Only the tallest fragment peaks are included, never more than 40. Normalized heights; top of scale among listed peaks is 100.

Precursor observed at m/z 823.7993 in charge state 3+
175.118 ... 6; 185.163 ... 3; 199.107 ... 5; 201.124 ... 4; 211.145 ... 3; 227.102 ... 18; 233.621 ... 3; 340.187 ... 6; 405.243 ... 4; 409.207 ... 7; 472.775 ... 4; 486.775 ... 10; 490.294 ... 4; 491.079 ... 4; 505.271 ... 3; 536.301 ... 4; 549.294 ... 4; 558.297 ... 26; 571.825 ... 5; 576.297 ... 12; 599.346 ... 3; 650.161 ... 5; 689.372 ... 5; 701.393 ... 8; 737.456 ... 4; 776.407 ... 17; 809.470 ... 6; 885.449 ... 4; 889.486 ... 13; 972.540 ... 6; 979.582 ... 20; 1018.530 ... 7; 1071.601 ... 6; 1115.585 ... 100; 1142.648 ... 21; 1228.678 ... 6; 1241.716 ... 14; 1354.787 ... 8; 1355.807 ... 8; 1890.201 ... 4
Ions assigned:
* 175.12 = y1
* 576.30 = y4
* 689.37 = y5
* 776.41 = y6
* 889.49 = y7
* 1018.53 = y8
* 1115.59 = y9
* 558.30 = y9^2+
* 1228.68 = y10
* 737.46 = b7
* 979.58 = b9
* 490.29 = b9^2+
* 1142.65 = b10
* 571.83 = b10^2+
* 1241.72 = b11
* 1354.79 = b12
* 549.29 = y9-H2O^2+
* 199.11 = internal PE-CO
* 201.12 = internal LS
* 211.15 = internal LP
* 227.10 = internal PE
* 340.19 = internal IPE
* 505.27 = internal VLEY
* 1355.81 = b12 13C
What it could be: {"GLPLKEVLEYVIPELSIQC[+57.0215]LR": "99%"}
Theoretical neutral mass: 2468.3713 Da
Intensity explained: 80%
Neutral mass: 2468.376 Da

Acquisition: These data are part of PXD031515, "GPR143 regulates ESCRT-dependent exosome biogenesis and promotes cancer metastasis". Sample origin: Homo sapiens. These spectra were measured on Q Exactive.